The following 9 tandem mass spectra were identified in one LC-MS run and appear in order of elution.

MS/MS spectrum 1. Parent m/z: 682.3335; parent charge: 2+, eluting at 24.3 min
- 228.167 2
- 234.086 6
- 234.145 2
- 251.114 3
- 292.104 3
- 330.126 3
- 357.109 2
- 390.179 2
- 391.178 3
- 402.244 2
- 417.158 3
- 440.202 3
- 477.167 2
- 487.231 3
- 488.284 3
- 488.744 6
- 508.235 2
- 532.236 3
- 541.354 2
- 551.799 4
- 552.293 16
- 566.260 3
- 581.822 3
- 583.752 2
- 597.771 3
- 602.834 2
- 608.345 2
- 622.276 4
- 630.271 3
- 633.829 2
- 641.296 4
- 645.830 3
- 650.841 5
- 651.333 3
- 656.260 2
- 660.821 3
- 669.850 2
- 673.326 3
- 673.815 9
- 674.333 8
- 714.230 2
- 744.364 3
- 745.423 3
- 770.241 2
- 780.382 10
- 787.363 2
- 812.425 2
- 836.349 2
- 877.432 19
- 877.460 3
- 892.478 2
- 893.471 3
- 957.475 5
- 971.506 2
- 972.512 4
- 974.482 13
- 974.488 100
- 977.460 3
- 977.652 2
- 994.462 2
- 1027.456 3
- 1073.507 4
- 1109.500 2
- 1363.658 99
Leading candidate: C[Carbamidomethyl]TKPPC[Carbamidomethyl]FAGVAR
Probability correct: 0.90
Could also be: none in contention
Mods: carbamidomethylation on C1 and carbamidomethylation on C6
Explained intensity: 58%
Cleavages seen: 5 of 11
Observed mass: 1362.652 Da
Fragment annotation: b3 at 390.179 | y4 at 402.244 | b4 at 487.231 | y10++ at 551.799 | int(PPC[Carbamidomethyl]FAG) at 630.271 | parent-H2O++ at 673.326 | parent-NH3++ at 673.815 | y7 at 780.382 | y8 at 877.432 | y9 at 974.488 | parent at 1363.658

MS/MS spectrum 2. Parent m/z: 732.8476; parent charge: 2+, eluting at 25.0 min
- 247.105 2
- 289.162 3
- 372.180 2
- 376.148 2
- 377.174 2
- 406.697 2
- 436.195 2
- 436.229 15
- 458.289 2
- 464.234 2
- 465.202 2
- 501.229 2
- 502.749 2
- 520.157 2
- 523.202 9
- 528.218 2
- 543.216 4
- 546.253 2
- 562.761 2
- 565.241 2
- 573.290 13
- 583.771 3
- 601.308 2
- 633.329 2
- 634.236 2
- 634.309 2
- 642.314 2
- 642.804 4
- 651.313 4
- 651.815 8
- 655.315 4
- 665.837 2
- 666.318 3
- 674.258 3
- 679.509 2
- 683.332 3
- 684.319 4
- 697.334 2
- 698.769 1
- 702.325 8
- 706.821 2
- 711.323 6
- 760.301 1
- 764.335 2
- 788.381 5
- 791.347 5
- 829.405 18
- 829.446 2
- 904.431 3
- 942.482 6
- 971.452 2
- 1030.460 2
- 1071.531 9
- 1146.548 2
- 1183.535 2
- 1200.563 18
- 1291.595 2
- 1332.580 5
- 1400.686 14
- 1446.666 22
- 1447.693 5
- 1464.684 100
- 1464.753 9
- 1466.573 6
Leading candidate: YTEEIQQHFNR
Probability correct: 0.99
Could also be: none in contention
Mods: none
Explained intensity: 56%
Cleavages seen: 9 of 10
Observed mass: 1463.681 Da
Fragment annotation: b2-H2O at 247.105 | y2 at 289.162 | b3-H2O at 376.148 | y6-NH3++ at 406.697 | y3 at 436.229 | b4 at 523.202 | y4 at 573.290 | y10-H2O++ at 642.314 | y10-NH3++ at 642.804 | y10++ at 651.313 | y5-NH3 at 684.319 | b6 at 764.335 | y6 at 829.405 | y7 at 942.482 | y8 at 1071.531 | y9-NH3 at 1183.535 | y9 at 1200.563 | parent at 1464.684

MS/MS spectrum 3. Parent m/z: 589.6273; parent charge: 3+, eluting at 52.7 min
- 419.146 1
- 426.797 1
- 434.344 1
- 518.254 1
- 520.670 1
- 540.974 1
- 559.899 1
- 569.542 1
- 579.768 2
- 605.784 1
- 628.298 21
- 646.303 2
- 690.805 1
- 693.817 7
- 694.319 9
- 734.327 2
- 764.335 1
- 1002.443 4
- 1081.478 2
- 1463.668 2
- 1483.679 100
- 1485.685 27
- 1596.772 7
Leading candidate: GLLPMPRPEEEEVDR
Probability correct: 0.99
Could also be: none in contention
Mods: none
Explained intensity: 76%
Cleavages seen: 7 of 14
Observed mass: 1765.860 Da
Fragment annotation: y4 at 518.254 | y9++ at 579.768 | y10++ at 628.298 | y11++ at 693.817 | y11++ isotope at 694.319 | y8 at 1002.443 | y12 at 1483.679 | y13 at 1596.772

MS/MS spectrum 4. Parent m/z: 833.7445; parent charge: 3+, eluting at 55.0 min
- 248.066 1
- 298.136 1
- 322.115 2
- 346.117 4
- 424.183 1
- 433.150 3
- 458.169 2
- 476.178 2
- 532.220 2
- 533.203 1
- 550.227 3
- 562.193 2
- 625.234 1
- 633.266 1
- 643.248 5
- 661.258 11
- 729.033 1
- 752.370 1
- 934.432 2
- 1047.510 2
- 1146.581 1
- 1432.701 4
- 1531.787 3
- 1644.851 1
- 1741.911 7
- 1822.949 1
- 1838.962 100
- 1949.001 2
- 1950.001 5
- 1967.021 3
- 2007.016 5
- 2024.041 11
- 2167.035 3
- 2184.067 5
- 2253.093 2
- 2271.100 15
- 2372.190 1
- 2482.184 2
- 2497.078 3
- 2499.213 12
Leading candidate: EVSC[Carbamidomethyl]GQPPLVTNAVITHEYQEK
Probability correct: 0.99
Could also be: none in contention
Mods: carbamidomethylation on C4
Explained intensity: 90%
Cleavages seen: 12 of 21
Observed mass: 2498.212 Da
Fragment annotation: b3-H2O at 298.136 | int(C[Carbamidomethyl]GQ) at 346.117 | int(SC[Carbamidomethyl]GQ) at 433.150 | b4-H2O at 458.169 | b4 at 476.178 | b5 at 533.203 | a6 at 633.266 | b6-H2O at 643.248 | b6 at 661.258 | y7 at 934.432 | y8 at 1047.510 | y9 at 1146.581 | y12 at 1432.701 | y13 at 1531.787 | y14 at 1644.851 | y15 at 1741.911 | y16 at 1838.962 | y17-H2O at 1949.001 | y17-NH3 at 1950.001 | y17 at 1967.021 | y18-NH3 at 2007.016 | y18 at 2024.041 | y19-NH3 at 2167.035 | y19 at 2184.067 | y20-H2O at 2253.093 | y20 at 2271.100 | parent at 2499.213

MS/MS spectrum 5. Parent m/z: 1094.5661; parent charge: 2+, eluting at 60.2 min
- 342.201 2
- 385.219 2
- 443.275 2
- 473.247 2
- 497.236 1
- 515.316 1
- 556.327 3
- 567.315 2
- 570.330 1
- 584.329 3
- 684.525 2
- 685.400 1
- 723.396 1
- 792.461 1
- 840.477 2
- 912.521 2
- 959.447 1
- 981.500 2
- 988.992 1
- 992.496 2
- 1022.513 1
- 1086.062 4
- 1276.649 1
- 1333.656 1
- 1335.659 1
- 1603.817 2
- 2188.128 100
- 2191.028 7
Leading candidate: VLEEIVTAGNAVPGDHLPSNR
Probability correct: 0.90
Could also be: none in contention
Mods: none
Explained intensity: 12%
Cleavages seen: 7 of 20
Observed mass: 2187.118 Da
Fragment annotation: b3 at 342.201 | y4 at 473.247 | b5 at 584.329 | y6 at 723.396 | b9 at 912.521 | y9 at 992.496 | parent-NH3++ at 1086.062 | y12 at 1276.649 | y13 at 1333.656

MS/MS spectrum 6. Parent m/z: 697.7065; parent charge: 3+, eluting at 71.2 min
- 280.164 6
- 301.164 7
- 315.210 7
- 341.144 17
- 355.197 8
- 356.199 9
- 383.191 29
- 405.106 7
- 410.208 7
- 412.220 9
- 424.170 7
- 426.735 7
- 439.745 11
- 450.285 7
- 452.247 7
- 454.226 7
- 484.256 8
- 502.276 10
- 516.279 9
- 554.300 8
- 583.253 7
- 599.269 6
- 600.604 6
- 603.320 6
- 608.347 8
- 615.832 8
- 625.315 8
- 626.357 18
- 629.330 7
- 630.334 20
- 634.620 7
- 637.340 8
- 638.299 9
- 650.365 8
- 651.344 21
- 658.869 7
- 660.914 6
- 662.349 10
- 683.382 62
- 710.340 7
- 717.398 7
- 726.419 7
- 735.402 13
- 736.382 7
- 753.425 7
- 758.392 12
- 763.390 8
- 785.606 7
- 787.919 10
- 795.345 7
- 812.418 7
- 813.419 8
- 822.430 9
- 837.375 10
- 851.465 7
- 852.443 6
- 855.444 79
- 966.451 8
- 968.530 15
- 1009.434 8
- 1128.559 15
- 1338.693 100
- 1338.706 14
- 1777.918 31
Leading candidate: VTLGPDAVPIC[Carbamidomethyl]LPQQHFAK
Probability correct: 0.99
Could also be: none in contention
Mods: carbamidomethylation on C11
Explained intensity: 40%
Cleavages seen: 8 of 18
Observed mass: 2090.098 Da
Fragment annotation: int(GPDA) at 341.144 | int(LGPD) at 383.191 | int(PIC[Carbamidomethyl]L) at 484.256 | y4 at 502.276 | y5 at 630.334 | int(PQQHF) at 638.299 | b8-H2O at 735.402 | y6 at 758.392 | y14++ at 812.418 | y7 at 855.444 | y8 at 968.530 | y9 at 1128.559 | y11 at 1338.693

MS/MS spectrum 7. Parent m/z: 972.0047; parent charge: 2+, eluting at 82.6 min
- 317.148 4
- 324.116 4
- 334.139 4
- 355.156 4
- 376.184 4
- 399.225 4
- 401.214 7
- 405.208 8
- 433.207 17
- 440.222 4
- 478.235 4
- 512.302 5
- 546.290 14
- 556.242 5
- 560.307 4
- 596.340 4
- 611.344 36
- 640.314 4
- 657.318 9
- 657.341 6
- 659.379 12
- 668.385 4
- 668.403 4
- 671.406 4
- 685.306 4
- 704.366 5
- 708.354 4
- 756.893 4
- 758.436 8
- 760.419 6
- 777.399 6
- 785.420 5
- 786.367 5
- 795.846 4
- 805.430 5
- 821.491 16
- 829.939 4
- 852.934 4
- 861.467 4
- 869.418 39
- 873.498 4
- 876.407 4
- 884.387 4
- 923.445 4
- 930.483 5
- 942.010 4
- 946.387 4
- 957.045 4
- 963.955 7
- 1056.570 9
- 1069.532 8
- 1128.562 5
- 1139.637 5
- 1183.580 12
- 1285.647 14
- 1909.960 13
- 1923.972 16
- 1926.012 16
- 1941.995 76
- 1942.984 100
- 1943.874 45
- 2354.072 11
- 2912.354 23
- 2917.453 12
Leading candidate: FDAVLITNTVPM[Oxidation]YPAFK
Probability correct: 0.90
Could also be: none in contention
Mods: oxidation on M12
Explained intensity: 33%
Cleavages seen: 7 of 16
Observed mass: 1941.995 Da
Fragment annotation: b3 at 334.139 | a4 at 405.208 | b4 at 433.207 | b5 at 546.290 | b6 at 659.379 | b7 at 760.419 | y14++ at 805.430 | y7 at 869.418 | b10-H2O at 1056.570 | y9 at 1069.532 | y10 at 1183.580 | parent at 1942.984

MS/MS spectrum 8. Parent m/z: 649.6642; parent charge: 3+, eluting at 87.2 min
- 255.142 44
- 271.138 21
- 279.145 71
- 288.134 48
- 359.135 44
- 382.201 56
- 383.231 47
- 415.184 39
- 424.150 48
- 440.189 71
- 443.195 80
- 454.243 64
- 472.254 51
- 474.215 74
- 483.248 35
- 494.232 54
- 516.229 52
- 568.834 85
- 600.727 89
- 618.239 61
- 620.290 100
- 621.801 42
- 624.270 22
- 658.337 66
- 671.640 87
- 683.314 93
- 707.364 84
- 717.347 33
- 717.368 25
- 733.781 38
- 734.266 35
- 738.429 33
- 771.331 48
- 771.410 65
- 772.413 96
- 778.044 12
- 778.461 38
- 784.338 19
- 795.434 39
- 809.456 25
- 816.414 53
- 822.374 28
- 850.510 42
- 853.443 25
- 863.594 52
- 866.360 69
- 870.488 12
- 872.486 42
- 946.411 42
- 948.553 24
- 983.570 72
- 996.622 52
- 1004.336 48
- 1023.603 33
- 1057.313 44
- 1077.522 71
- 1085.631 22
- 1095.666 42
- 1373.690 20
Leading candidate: FTDIGEDSVIVIWEAPR
Probability correct: 0.90
Could also be: none in contention
Mods: none
Explained intensity: 22%
Cleavages seen: 6 of 16
Observed mass: 1945.971 Da
Fragment annotation: y2-NH3 at 255.142 | int(DIGE) at 415.184 | y4-H2O at 454.243 | y4 at 472.254 | y5 at 658.337 | y12++ at 707.364 | y6 at 771.410 | y7-NH3 at 853.443 | y7 at 870.488 | b9-H2O at 946.411 | y8 at 983.570 | b10 at 1077.522

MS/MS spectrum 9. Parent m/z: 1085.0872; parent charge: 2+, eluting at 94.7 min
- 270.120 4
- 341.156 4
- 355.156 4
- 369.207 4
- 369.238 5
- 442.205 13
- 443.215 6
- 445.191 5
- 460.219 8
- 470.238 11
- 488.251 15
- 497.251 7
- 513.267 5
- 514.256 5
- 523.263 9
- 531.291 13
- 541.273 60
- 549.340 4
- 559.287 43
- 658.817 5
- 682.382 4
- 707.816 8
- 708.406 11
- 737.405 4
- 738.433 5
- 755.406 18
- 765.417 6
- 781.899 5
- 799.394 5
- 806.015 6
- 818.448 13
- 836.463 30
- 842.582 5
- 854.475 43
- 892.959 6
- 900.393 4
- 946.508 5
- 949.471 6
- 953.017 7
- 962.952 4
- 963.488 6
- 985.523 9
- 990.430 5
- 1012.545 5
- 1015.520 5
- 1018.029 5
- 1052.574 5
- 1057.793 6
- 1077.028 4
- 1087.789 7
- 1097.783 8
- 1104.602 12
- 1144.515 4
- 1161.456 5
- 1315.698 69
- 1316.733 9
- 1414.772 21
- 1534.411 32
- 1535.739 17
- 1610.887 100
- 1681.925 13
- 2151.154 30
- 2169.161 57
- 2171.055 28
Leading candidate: VTWTAPVVPNPADISSFVIR
Probability correct: 0.90
Could also be: none in contention
Mods: none
Explained intensity: 59%
Cleavages seen: 6 of 19
Observed mass: 2168.160 Da
Fragment annotation: int(TWTA) at 460.219 | b4-H2O at 470.238 | b4 at 488.251 | a5 at 531.291 | b5-H2O at 541.273 | b5 at 559.287 | y6 at 708.406 | b7 at 755.406 | b8-H2O at 836.463 | b8 at 854.475 | y10 at 1104.602 | y12 at 1315.698 | y13 at 1414.772 | y15 at 1610.887 | y16 at 1681.925 | parent at 2169.161

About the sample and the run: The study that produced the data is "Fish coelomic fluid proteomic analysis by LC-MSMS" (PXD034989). The study characterises the proteome of rainbow trout coelomic fluid and looks for proteins that explain why salmonid eggs stay viable after ovulation. Coelomic fluid from three salmonid species was compared with ovarian fluid from non-salmonid fishes. Rainbow trout coelomic fluid was also fractionated by gel filtration and anion exchange, and the fractions that preserved egg viability were analysed. Proteolytic enzyme: trypsin. Analysis was carried out on timsTOF Pro.